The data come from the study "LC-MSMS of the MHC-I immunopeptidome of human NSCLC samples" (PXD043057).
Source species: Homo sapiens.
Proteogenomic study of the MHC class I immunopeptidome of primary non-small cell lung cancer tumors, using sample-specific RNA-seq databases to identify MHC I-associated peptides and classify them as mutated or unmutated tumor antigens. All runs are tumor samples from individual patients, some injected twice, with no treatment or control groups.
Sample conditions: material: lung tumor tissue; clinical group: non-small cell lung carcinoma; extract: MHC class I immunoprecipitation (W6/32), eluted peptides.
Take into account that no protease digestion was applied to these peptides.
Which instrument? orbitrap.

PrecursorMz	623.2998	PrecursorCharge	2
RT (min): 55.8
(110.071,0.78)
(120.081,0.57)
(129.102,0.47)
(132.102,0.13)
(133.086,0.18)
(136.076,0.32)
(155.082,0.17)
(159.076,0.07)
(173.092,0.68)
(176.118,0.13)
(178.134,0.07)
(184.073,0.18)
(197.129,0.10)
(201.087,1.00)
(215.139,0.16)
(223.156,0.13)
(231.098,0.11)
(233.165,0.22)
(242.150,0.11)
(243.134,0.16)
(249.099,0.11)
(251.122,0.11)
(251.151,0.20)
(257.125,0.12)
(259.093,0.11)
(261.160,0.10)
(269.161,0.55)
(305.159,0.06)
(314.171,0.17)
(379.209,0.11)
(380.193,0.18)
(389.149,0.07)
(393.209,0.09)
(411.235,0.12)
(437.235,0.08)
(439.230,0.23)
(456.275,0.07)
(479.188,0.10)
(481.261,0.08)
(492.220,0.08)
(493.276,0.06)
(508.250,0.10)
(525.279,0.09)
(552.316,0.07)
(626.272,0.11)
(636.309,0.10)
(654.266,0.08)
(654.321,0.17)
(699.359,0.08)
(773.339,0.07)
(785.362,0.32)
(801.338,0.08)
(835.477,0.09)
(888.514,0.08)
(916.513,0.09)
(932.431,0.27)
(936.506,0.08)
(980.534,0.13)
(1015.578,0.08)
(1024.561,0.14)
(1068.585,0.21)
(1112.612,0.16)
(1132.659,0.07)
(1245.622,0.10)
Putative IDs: {"AELFMEQQHL": "confident, 99%"}
Formula: C55H84N14O17S; Precursor mass error: -0.7 ppm; Share of listed intensity explained: 55%; Bonds covered: 7 of 9; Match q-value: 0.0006; Source protein: Tetratricopeptide repeat protein 7A (TTC7A, Q9ULT0); Protein positions: 718-727; Neutral mass: 1244.585 Da; Order not shown by the fragments: A1-E2
Peak assignments:
110.07,Imm-H
120.08,Imm-F
132.10,y1
173.09,a2
201.09,b2
215.14,internal EL-CO
233.17,internal LF-CO
243.13,internal EL
251.15,y2-H2O
257.13,internal QQ
261.16,internal LF
269.16,y2
314.17,b3
379.21,y3-H2O
380.19,y3-NH3
389.15,internal MEQ
508.25,y4-NH3
525.28,y4
636.31,y5-H2O
654.32,y5
785.36,y6
932.43,y7